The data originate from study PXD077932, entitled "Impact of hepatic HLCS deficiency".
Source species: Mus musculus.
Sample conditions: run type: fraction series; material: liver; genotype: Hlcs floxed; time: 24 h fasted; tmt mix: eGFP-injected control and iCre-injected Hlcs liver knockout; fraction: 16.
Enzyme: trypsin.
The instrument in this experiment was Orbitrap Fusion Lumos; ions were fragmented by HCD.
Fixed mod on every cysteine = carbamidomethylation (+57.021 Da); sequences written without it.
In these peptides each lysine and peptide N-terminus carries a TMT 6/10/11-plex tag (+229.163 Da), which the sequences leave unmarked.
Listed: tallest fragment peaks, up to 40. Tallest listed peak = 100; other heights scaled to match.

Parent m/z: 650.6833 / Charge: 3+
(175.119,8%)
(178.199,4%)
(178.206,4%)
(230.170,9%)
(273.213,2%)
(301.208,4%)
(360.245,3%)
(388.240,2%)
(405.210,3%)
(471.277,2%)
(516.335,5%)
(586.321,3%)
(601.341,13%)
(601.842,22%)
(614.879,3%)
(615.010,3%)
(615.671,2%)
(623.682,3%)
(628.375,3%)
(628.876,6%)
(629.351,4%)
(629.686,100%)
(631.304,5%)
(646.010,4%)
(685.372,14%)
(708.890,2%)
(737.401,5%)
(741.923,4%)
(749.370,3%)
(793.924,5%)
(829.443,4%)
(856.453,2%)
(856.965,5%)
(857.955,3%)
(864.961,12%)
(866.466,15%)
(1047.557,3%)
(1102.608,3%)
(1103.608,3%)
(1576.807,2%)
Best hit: ASM[+15.9949]VDVGGKPETER (high)
Formula: C76[13C]8H142N20[15N]2O28S | Intensity explained: 26% | Cleavages seen: 7 of 13 | Species: Mus musculus | Observed mass: 1949.028 Da
Peak assignments: y(1) = 175.12; cleaved tag = 230.17; a(1) = 273.21; b(1) = 301.21; a(2) = 360.25; b(2) = 388.24; y(3) = 405.21; b(3)-CH4SO = 471.28; y(9)++ = 601.34; prec-CH4SO+++ = 629.35; y(5) = 631.30; b(5)-CH4SO = 685.37; b(5) = 749.37; y(8) = 1102.61; y(8) M+1 = 1103.61